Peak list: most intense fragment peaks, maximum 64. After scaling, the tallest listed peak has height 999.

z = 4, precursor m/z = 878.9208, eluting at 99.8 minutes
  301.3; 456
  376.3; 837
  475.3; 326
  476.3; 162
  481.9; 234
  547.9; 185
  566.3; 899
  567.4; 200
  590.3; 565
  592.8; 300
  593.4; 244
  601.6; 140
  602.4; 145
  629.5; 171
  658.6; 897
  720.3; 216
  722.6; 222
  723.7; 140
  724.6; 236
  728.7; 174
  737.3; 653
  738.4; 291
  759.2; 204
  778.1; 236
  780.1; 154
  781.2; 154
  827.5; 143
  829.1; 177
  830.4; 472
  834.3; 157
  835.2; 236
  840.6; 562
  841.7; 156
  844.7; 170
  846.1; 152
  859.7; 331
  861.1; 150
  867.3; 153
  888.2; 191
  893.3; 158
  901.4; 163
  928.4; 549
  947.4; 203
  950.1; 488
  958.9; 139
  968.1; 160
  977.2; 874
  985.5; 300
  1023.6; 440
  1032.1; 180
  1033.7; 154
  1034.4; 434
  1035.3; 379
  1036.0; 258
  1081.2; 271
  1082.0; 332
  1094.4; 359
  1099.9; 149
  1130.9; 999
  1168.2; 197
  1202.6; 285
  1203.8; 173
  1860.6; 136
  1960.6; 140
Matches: {"(tmt)-FVPAENDSILMNPAQDGEVQLS(ph)QNDDK(tmt)": "fairly high, 90%"}
Mods: a TMT 6/10/11-plex tag on the N-terminus, phosphorylation on S22 and a TMT 6/10/11-plex tag on K27
Elemental formula: C141[13C]8H237N36[15N]2O55PS
Calculated monoisotopic mass: 3511.6584 Da
Mass error: -1.2 ppm
Matched intensity: 23%
Cleavages seen: 9 of 26
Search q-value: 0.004
Neutral mass: 3511.654 Da
Residues whose order the peaks leave open: F1-I9, D16-Q23, N24-D26
Marked peaks:
  301.3; 456 (n/a)
  376.3; 837 (y1)
  475.3; 326 (n/a)
  476.3; 162 (n/a)
  481.9; 234 (n/a)
  547.9; 185 (n/a)
  566.3; 899 (n/a)
  567.4; 200 (n/a)
  590.3; 565 (n/a)
  592.8; 300 (n/a)
  593.4; 244 (n/a)
  601.6; 140 (n/a)
  602.4; 145 (n/a)
  629.5; 171 (n/a)
  658.6; 897 (n/a)
  720.3; 216 (y4)
  722.6; 222 (y11-H3PO4²⁺)
  723.7; 140 (n/a)
  724.6; 236 (n/a)
  728.7; 174 (n/a)
  737.3; 653 (n/a)
  738.4; 291 (n/a)
  759.2; 204 (n/a)
  778.1; 236 (n/a)
  780.1; 154 (y12-H3PO4²⁺)
  781.2; 154 (n/a)
  827.5; 143 (n/a)
  829.1; 177 (y12²⁺)
  830.4; 472 (n/a)
  834.3; 157 (n/a)
  835.2; 236 (n/a)
  840.6; 562 (n/a)
  841.7; 156 (n/a)
  844.7; 170 (n/a)
  846.1; 152 (n/a)
  859.7; 331 (n/a)
  861.1; 150 (n/a)
  867.3; 153 (n/a)
  888.2; 191 (n/a)
  893.3; 158 (y13²⁺)
  901.4; 163 (n/a)
  928.4; 549 (y14²⁺)
  947.4; 203 (n/a)
  950.1; 488 (n/a)
  958.9; 139 (n/a)
  968.1; 160 (y15-H2O²⁺)
  977.2; 874 (y15²⁺)
  985.5; 300 (n/a)
  1023.6; 440 (n/a)
  1032.1; 180 (n/a)
  1033.7; 154 (n/a)
  1034.4; 434 (y16²⁺)
  1035.3; 379 (n/a)
  1036.0; 258 (n/a)
  1081.2; 271 (n/a)
  1082.0; 332 (n/a)
  1094.4; 359 (n/a)
  1099.9; 149 (y17²⁺)
  1130.9; 999 (n/a)
  1168.2; 197 (n/a)
  1202.6; 285 (b9)
  1203.8; 173 (b9 isotope)
  1860.6; 136 (n/a)
  1960.6; 140 (n/a)

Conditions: The sample was sourced from Homo sapiens. Conditions of this sample: strain: HEK293T; material: cells; extract: phosphopeptide enrichment (Fe-NTA); fraction: 5. Protease used: trypsin. Instrument and fragmentation method: Orbitrap Fusion Lumos, CID. Fragment masses are of low resolution, good to about 0.5 m/z.